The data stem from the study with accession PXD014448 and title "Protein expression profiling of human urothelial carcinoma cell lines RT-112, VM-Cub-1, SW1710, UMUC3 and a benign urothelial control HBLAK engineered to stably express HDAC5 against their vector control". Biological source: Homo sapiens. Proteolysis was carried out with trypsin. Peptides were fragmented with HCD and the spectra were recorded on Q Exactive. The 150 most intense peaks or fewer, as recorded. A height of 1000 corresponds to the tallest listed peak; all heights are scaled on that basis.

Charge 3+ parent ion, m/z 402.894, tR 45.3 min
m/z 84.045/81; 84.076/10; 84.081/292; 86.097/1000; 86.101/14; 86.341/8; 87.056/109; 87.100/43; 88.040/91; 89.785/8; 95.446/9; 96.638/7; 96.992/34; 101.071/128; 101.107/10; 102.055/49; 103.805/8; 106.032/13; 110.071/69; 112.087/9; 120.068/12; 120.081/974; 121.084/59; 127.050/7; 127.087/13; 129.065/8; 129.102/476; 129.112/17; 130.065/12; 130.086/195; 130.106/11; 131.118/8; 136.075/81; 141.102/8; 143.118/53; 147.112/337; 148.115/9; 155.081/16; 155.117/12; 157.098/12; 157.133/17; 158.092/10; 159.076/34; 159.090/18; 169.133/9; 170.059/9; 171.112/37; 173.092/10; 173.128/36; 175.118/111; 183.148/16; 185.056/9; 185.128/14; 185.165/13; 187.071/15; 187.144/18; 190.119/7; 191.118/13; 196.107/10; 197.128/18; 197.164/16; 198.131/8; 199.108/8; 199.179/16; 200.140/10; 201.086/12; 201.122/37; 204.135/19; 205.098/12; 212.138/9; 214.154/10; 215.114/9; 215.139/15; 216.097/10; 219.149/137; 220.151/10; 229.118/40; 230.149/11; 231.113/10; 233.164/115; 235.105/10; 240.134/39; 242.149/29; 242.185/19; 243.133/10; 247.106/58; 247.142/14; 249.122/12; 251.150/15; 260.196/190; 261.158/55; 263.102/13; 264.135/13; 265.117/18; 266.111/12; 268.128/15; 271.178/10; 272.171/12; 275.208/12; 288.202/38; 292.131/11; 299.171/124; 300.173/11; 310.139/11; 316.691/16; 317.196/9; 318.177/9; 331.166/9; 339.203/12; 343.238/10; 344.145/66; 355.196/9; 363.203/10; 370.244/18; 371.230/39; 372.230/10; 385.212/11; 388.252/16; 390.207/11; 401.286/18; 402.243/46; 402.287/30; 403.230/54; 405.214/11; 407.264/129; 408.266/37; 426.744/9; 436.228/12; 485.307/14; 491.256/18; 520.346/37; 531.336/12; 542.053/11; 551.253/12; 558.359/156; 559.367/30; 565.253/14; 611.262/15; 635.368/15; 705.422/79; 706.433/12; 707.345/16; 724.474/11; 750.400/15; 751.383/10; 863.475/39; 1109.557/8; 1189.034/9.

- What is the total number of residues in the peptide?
  It has 10 residues.

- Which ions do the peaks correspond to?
  147.11: y1, 260.20: y2, 407.26: y3, 204.14: y3^2, 520.35: y4, 635.37: y5, 750.40: y6, 863.48: y7, 216.10: b2, 129.10: y1-H2O, 130.09: y1-NH3, 242.19: y2-H2O, 87.06: a1, 201.12: int. LD-CO, 212.14: int. TK-H2O, 229.12: int. LD, 230.15: int. TK, 233.16: int. LF-CO, 261.16: int. LF, 344.15: int. LDD, 84.08: imm(K-NH3), 86.10: imm(L/I), 88.04: imm(D), 101.11: imm(K), 120.08: imm(F), 121.08: imm(F) 13C, 148.12: y1 13C, 408.27: y3 13C

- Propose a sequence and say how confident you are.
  {"NTKLDDLFLK": "99%"}

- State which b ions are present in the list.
  b2.

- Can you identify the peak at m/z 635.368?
  The peak at m/z 635.368 is the ion y5, which here means the last 5 residues (DLFLK), charge 1+.